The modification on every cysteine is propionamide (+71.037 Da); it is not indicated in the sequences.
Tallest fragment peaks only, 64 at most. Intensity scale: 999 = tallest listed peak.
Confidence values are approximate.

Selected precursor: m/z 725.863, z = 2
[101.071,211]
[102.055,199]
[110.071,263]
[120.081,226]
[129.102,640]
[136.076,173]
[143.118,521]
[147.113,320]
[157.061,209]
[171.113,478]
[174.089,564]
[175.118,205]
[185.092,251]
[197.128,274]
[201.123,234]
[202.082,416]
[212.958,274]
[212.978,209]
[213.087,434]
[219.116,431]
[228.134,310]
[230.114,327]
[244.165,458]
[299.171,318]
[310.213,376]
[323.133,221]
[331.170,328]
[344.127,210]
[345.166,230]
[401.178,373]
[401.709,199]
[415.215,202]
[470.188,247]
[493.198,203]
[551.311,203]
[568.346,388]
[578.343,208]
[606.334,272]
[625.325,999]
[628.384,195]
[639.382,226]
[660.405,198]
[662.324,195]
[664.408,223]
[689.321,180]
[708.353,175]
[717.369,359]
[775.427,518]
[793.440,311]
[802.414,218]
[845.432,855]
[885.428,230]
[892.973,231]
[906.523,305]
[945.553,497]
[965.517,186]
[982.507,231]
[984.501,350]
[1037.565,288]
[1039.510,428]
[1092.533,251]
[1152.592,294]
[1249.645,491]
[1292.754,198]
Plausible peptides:
* NSPDMLEIEFKK (confidence 99%)
PTMs: none; Chemical formula: C64H103N15O21S; Intensity explained: 31%; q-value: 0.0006; Protein's organism: Bos taurus
Labelled peaks: [(147.11, "y1"), (551.31, "y4"), (664.41, "y5"), (793.44, "y6"), (906.52, "y7"), (1037.57, "y8"), (1152.59, "y9"), (1249.65, "y10"), (625.33, "y10²⁺"), (202.08, "b2"), (129.10, "y1-H2O"), (775.43, "y6-H2O"), (174.09, "a2"), (344.13, "internal-PDM"), (102.06, "imm(E)"), (120.08, "imm(F)")]

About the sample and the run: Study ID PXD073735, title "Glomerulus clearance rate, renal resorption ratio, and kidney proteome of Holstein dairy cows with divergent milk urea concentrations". The sample was obtained from Bos taurus. Conditions of this sample: strain: German Holstein; material: kidney cortex and medulla; medium: total mixed ration, 15% crude protein. The digesting enzyme was trypsin. The peptides were measured on Q Exactive HF.